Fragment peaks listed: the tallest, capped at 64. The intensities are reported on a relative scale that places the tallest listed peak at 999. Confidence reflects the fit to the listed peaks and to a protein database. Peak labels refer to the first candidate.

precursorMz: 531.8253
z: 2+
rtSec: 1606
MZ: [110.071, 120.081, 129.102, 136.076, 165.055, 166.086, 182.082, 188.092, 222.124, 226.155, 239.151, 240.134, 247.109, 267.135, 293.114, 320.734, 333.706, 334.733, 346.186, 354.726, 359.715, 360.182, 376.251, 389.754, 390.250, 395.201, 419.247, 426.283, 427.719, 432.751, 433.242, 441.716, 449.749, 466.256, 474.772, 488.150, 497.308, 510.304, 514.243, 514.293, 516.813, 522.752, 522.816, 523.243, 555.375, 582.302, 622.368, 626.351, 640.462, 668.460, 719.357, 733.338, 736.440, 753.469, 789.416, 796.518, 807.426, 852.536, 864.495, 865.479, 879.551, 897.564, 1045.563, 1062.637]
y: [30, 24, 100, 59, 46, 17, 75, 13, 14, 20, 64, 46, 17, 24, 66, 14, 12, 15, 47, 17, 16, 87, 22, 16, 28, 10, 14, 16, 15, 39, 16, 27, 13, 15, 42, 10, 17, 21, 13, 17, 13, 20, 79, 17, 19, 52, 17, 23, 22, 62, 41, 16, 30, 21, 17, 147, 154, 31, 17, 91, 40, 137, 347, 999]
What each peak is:
Imm-F	120.081
y1	166.086
y2	267.135
b6++	334.733
b7-H2O++	389.754
b7-NH3++	390.250
parent-H2O++	522.816
b5	555.375
a6	640.462
b6	668.460
b7	796.518
b8-H2O	879.551
b8	897.564
Best match: RKKAAIQTF
Confidence: highly likely, 95%
Modified residues: none; Molecular formula: C48H83N15O12; Monoisotopic mass: 1061.6346 Da; Error: +1.4 ppm; Explained intensity: 18%; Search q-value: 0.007; Organism: Homo sapiens; Neutral mass: 1061.636 Da

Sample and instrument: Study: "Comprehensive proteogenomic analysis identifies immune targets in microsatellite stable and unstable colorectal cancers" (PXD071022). Origin (species): Homo sapiens. The sample: material: primary tumor tissue (colon); clinical group: colorectal adenocarcinoma; extract: HLA class I peptides (W6/32 immunoprecipitation). The analysis was done without digesting the sample with a protease. These spectra were measured on Orbitrap Ascend.